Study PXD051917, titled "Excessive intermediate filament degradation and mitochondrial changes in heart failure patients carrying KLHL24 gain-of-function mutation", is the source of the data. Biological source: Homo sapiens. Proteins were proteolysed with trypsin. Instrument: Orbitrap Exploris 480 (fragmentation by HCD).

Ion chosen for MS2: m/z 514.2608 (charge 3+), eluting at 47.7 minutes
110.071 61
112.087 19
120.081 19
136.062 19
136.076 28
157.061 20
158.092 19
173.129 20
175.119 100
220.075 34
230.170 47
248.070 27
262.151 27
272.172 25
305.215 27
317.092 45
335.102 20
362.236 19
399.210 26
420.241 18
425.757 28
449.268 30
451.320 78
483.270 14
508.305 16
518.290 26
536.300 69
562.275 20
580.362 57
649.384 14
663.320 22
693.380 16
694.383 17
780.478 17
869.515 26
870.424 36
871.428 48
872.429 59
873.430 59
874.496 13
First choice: [TMTpro]-GSSLNDTYHSR
Confidence: almost certain, 99%
Modified residues: a TMTpro tag on the N-terminus | Chemical formula: C58[13C]7H102N18[15N]2O23 | Calculated mass: 1539.7602 Da | Error: +0.2 ppm | Share of listed intensity explained: 41% | Bond coverage: 9 of 10 | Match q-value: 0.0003 | From protein: E3 ubiquitin-protein ligase MARCHF7 (MARCHF7, Q9H992) | Residues: 30-40 | Taxon: Homo sapiens | Measured neutral mass: 1539.761 Da | Residues whose order the peaks leave open: N5-D6
Fragment annotation: 110.071 -> immonium H; 112.087 -> immonium R-NH3; 136.076 -> immonium Y; 158.092 -> y1-NH3; 175.119 -> y1; 262.151 -> y2; 305.215 -> whole tag; 362.236 -> b1; 399.210 -> y3; 449.268 -> b2; 508.305 -> a3; 518.290 -> b3-H2O; 536.300 -> b3; 562.275 -> y4; 649.384 -> b4; 663.320 -> y5